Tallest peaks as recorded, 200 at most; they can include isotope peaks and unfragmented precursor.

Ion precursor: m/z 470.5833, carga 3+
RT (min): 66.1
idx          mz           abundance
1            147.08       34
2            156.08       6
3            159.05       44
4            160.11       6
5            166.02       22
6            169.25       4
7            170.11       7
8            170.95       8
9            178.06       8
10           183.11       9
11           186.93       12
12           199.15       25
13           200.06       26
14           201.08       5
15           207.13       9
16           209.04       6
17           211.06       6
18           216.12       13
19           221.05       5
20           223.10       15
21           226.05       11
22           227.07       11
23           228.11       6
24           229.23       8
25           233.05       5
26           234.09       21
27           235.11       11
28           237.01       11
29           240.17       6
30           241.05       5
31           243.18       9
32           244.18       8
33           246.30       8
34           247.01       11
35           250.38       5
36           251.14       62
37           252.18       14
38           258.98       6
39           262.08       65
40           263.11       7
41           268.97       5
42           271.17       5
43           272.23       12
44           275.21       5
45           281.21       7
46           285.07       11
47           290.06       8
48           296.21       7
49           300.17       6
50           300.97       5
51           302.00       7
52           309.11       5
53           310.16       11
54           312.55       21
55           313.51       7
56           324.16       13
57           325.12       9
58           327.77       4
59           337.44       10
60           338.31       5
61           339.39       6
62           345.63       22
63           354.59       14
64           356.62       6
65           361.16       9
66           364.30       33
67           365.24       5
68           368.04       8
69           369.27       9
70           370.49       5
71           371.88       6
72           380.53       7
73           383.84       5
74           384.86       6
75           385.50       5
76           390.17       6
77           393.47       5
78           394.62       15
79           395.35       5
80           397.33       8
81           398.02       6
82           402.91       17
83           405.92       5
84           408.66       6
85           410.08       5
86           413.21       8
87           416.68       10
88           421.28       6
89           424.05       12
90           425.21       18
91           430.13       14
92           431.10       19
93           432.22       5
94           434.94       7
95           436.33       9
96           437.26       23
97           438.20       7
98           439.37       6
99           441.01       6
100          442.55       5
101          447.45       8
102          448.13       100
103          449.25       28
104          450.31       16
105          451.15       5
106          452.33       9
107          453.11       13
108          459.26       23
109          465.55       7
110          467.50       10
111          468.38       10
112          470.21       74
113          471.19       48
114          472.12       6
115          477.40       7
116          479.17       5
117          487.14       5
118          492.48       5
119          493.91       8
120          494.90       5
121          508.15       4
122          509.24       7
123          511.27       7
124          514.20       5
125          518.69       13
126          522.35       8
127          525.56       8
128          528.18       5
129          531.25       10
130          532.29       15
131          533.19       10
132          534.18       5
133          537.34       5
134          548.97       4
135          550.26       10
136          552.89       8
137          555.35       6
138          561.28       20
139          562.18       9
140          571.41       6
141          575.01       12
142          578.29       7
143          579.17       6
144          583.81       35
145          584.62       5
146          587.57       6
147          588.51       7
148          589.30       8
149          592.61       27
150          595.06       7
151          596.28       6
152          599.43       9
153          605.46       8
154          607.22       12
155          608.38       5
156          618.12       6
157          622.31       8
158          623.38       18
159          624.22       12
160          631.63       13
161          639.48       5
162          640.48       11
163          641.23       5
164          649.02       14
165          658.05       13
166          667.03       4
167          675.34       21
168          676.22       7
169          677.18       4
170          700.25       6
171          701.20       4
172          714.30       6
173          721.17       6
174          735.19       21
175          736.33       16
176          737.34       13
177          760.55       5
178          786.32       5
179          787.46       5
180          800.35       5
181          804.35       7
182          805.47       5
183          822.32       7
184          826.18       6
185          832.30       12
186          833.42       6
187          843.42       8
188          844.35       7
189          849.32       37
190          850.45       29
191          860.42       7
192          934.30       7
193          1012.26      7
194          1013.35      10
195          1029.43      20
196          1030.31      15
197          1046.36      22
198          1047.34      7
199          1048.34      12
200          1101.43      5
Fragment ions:
y1: 147.08
y2: 262.08
y3: 448.13
y4: 561.28
y5: 675.34
y7: 860.42
y8: 1046.36
y10(2+): 649.02
b3: 364.30
b4: 550.26
b5: 607.22
b6: 735.19
b7: 849.32
b7(2+): 425.21
b9(2+): 575.01
b4-18: 532.29
a2: 199.15
y3-17 or y7(2+): 431.10
W immonium: 159.05
b3 13C: 365.24
y3 13C: 449.25
y4 13C: 562.18
b5 13C: 608.38
y5 13C: 676.22
y8 13C: 1047.34
Proposed peptide: ILHWGQNIWDK (99%)
Theoretical neutral mass: 1408.7252 Da | Mass error: +2.1 ppm | Share of listed intensity explained: 26% | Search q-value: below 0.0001 | From protein: Serine hydroxymethyltransferase (glyA, D6GS73) | Protein positions: 409-419 | Protein's organism: Filifactor alocis | Order not fixed by the main ion series: L2-H3

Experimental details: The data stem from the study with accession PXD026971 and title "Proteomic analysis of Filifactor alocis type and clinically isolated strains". Sampled organism(s): Filifactor alocis. The sample: material: cells; medium: fastidious anaerobe agar; time: 3 days; extract: tryptic digest (PreOmics iST). The proteins underwent trypsin digestion. Data were collected with HCD fragmentation on Orbitrap Fusion. Fragment m/z values are accurate only to about 0.5.